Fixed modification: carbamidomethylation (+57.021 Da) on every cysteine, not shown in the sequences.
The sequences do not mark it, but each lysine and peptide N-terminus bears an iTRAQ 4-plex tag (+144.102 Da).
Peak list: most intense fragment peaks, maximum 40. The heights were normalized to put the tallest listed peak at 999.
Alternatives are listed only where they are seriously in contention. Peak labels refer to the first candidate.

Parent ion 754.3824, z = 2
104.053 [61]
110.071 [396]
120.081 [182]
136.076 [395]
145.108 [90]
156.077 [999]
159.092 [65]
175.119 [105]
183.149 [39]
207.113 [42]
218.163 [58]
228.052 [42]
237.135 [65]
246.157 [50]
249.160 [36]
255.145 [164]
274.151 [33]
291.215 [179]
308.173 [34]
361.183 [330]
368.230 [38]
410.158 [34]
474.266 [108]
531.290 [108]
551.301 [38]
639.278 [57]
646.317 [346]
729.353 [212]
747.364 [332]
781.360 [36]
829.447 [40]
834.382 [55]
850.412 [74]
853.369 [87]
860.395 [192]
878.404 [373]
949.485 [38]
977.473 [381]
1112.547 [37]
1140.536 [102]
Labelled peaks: y1 at 156.077, imm. H at 110.071, imm. Y at 136.076, b8 at 977.473, b7 at 878.404, b5 at 646.317, b6 at 747.364, b2 at 361.183, b6-H2O at 729.353, b7-H2O at 860.395, y2 at 255.145, b3 at 474.266, b4 at 531.290, b9 at 1140.536, whole tag at 145.108, a7 at 850.412, y2-H2O at 237.135, imm. M at 104.053, a1 at 218.163, b1 at 246.157, y3 at 368.230, a9 at 1112.547
Best match: TDIGDTMVYLVH
Estimated probability: 0.99
Not ruled out: none found
Formula: C64[13C]3H106N15[15N]O21S
Theoretical neutral mass: 1506.7510 Da
Error: -0.5 ppm
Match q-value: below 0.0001
Precursor neutral mass: 1506.750 Da

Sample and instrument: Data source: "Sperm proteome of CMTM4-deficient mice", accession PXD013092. In terms of species, the sample is from Mus musculus. Sample details: material: sperm; itraq mix: Cmtm4 knockout and wild type. Protein cleavage by trypsin. The mass spectrometer was Q Exactive.